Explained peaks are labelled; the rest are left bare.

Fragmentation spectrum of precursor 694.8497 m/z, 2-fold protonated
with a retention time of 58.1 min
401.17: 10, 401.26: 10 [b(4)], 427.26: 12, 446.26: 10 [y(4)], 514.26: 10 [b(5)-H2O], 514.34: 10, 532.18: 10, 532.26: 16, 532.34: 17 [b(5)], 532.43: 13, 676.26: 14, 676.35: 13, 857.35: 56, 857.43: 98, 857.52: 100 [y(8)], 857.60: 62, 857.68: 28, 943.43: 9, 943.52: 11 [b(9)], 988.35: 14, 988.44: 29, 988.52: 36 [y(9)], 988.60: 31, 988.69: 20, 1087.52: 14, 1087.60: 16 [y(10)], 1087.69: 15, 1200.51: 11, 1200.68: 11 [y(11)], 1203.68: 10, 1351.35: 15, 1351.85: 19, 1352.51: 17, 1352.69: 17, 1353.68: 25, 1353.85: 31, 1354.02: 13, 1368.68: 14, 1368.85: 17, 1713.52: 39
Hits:
1. STIVMPENAPMAK (0.90)
PTMs: none
Share of listed intensity explained: 24%
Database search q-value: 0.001
Measured neutral mass: 1387.685 Da
Order taken from the database: S1-T2, P6-A9, P10-K13

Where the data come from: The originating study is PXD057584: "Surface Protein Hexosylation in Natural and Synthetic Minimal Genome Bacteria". Species in the dataset: Mycoplasmoides genitalium G37 and Mycoplasma mycoides subsp. capri str. GM12. Recorded for this sample: strain: JCVI-Syn3A; material: membrane-enriched cell fraction; genotype: synthetic minimal genome; medium: SP4 medium with 3 mg/mL maltose; time: stationary phase; extract: trypsin/Lys-C digest, C18 cleanup. Enzyme: trypsin. Instrument for these spectra: LTQ Orbitrap Velos Pro. Expect fragment mass errors of up to 0.5 m/z.